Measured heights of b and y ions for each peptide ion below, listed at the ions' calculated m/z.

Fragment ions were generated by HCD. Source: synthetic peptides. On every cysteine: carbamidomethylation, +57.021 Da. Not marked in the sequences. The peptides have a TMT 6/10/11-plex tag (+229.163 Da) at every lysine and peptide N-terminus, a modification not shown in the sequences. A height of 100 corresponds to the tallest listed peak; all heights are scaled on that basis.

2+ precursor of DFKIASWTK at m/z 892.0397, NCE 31
345.197(10.0) [b1]
376.276(17.0) [y1]
477.323(13.0) [y2]
492.266(4.0) [b2]
517.326(1.0) [b5++]
560.842(2.0) [b6++]
646.411(5.0) [y7++]
653.882(2.0) [b7++]
663.403(7.0) [y3]
704.405(3.0) [b8++]
719.945(100.0) [y8++]
750.435(15.0) [y4]
821.472(20.0) [y5]
849.523(17.0) [b3]
934.556(14.0) [y6]
962.608(15.0) [b4]
1033.645(13.0) [b5]
1120.677(7.0) [b6]
1291.814(4.0) [y7]
1306.756(7.0) [b7]
1407.804(7.0) [b8]
1438.882(5.0) [y8]

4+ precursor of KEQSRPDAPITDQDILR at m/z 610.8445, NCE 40
175.119(84.5) [y1]
288.203(9.5) [y2]
358.739(8.3) [b2++]
363.226(8.3) [b5+++]
401.287(27.4) [y3]
422.768(10.7) [b3++]
433.919(100.0) [b7+++]
457.598(7.1) [b8+++]
466.284(13.1) [b4++]
489.949(31.0) [b9+++]
516.314(9.5) [y4]
527.644(7.1) [b10+++]
561.326(8.3) [b11+++]
571.314(7.1) [y10++]
599.668(21.4) [b12+++]
642.355(20.2) [b13+++]
644.373(33.3) [y5]
650.375(31.0) [b7++]
680.697(11.9) [b14+++]
685.893(10.7) [b8++]
734.420(4.8) [b9++]
759.400(19.0) [y6]
860.447(29.8) [y7]
898.999(6.0) [b12++]
973.531(10.7) [y8]
1020.542(9.5) [b14++]
1070.584(17.9) [y9]
1141.621(21.4) [y10]

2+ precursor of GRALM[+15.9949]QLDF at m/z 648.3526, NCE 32
166.086(10.4) [y1]
281.113(14.6) [y2]
314.211(4.2) [b4++]
387.728(6.2) [b5++]
443.293(2.1) [b2]
451.758(16.7) [b6++]
508.300(20.8) [b7++]
514.330(2.1) [b3]
565.813(100.0) [b8++]
627.414(6.2) [b4]
774.449(4.2) [b5]
902.508(4.2) [b6]

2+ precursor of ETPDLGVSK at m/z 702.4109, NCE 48
359.213(100.0) [b1]
376.276(22.0) [y1]
460.260(29.0) [b2]
463.308(31.0) [y2]
562.376(6.0) [y3]
619.398(13.0) [y4]
672.340(31.0) [b4]
732.482(8.0) [y5]
785.424(4.0) [b5]
842.446(6.0) [b6]
847.509(2.0) [y6]
944.561(3.0) [y7]

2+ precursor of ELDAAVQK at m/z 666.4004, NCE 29
359.213(29.0) [b1]
376.276(27.0) [y1]
472.297(21.0) [b2]
504.334(26.0) [y2]
587.324(100.0) [b3]
603.403(20.0) [y3]
658.361(19.0) [b4]
674.440(22.0) [y4]
729.398(26.0) [b5]
745.477(89.0) [y5]
828.466(28.0) [b6]
860.504(26.0) [y6]
956.525(17.0) [b7]
973.588(24.0) [y7]

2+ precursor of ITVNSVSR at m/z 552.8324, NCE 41
175.119(100.0) [y1]
262.151(15.0) [y2]
343.254(42.0) [b1]
361.219(5.0) [y3]
444.302(46.0) [b2]
448.251(18.0) [y4]
543.370(43.0) [b3]
562.294(11.0) [y5]
657.413(65.0) [b4]
661.363(15.0) [y6]
744.445(49.0) [b5]
762.410(50.0) [y7]
843.514(11.0) [b6]

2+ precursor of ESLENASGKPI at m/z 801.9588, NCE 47
229.155(23.0) [y2]
359.213(95.0) [b1]
446.245(100.0) [b2]
559.329(41.0) [b3]
586.413(7.0) [y3]
643.434(7.0) [y4]
688.371(59.0) [b4]
730.466(7.0) [y5]
802.414(51.0) [b5]
873.452(18.0) [b6]
960.484(11.0) [b7]
1017.505(10.0) [b8]

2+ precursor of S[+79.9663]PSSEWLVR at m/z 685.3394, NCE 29
175.119(40.0) [y1]
274.187(6.0) [y2]
387.271(4.0) [y3]
397.169(100.0) [b1]
573.351(20.0) [y4]
702.393(4.0) [y5]
789.425(5.0) [y6]
797.328(6.0) [b5]
876.457(2.0) [y7]
973.510(68.0) [y8]
983.407(8.0) [b6]
1195.560(5.0) [b8]

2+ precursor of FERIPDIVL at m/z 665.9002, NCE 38
132.102(2.0) [y1]
231.170(5.0) [y2]
377.239(2.0) [b1]
388.237(2.0) [b4++]
436.763(1.0) [b5++]
494.277(100.0) [b6++]
506.281(3.0) [b2]
550.819(17.0) [b7++]
556.334(1.0) [y5]
600.353(15.0) [b8++]
662.382(2.0) [b3]
825.519(1.0) [y7]
954.562(1.0) [y8]
987.546(7.0) [b6]
1100.630(3.0) [b7]

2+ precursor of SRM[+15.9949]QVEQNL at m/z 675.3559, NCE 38
132.102(13.3) [y1]
246.145(60.0) [y2]
317.202(13.3) [b1]
374.203(26.7) [y3]
374.702(13.3) [b4++]
424.237(13.3) [b5++]
473.303(20.0) [b2]
488.758(73.3) [b6++]
503.246(6.7) [y4]
552.787(73.3) [b7++]
602.314(13.3) [y5]
609.809(100.0) [b8++]
620.339(20.0) [b3]
847.466(6.7) [b5]
976.508(20.0) [b6]
1104.567(13.3) [b7]

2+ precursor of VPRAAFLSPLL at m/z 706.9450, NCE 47
132.102(4.0) [y1]
245.186(27.0) [y2]
329.239(100.0) [b1]
342.239(16.0) [y3]
362.737(16.0) [b5++]
426.291(2.0) [b2]
436.271(33.0) [b6++]
492.813(16.0) [b7++]
536.329(14.0) [b8++]
582.393(7.0) [b3]
584.856(6.0) [b9++]
641.398(1.0) [b10++]
653.430(3.0) [b4]
689.423(2.0) [y6]
724.467(6.0) [b5]
871.535(16.0) [b6]
984.619(5.0) [b7]
1071.651(6.0) [b8]
1084.651(6.0) [y10]

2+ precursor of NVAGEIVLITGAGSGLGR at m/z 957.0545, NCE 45
175.119(31.0) [y1]
232.140(7.0) [y2]
344.213(100.0) [b1]
402.246(7.0) [y4]
443.282(34.0) [b2]
489.278(4.0) [y5]
514.319(22.0) [b3]
546.299(5.0) [y6]
571.340(22.0) [b4]
617.337(4.0) [y7]
674.358(8.0) [y8]
700.383(72.0) [b5]
775.406(8.0) [y9]
813.467(34.0) [b6]
888.490(6.0) [y10]
912.535(20.0) [b7]
1001.574(5.0) [y11]
1025.619(4.0) [b8]
1100.642(4.0) [y12]
1213.726(4.0) [y13]
1399.790(3.0) [y15]
1470.828(3.0) [y16]
1569.896(1.0) [y17]

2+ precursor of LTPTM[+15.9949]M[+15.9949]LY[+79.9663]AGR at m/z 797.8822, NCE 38
175.119(34.0) [y1]
232.140(15.0) [y2]
303.178(11.0) [y3]
343.254(100.0) [b1]
444.302(98.0) [b2]
546.207(8.0) [y4]
642.402(11.0) [b4]
659.291(9.0) [y5]
789.438(5.0) [b5]
806.327(2.0) [y6]
936.473(2.0) [b6]
1151.463(2.0) [y9]

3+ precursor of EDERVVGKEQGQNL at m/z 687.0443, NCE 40
132.102(4.0) [y1]
246.145(9.0) [y2]
359.213(20.0) [b1]
380.195(18.0) [b4++]
429.730(2.0) [b5++]
474.240(100.0) [b2]
479.264(2.0) [b6++]
507.775(1.0) [b7++]
603.282(11.0) [b3]
686.403(2.0) [b8++]
750.925(4.0) [b9++]
759.383(3.0) [b4]
793.447(21.0) [y12++]
814.954(3.0) [b10++]
843.465(3.0) [b11++]
850.960(4.0) [y13++]
858.452(2.0) [b5]
907.494(2.0) [b12++]
957.520(2.0) [b6]
1014.542(2.0) [b7]
1102.605(4.0) [y8]
1201.674(2.0) [y9]
1300.742(2.0) [y10]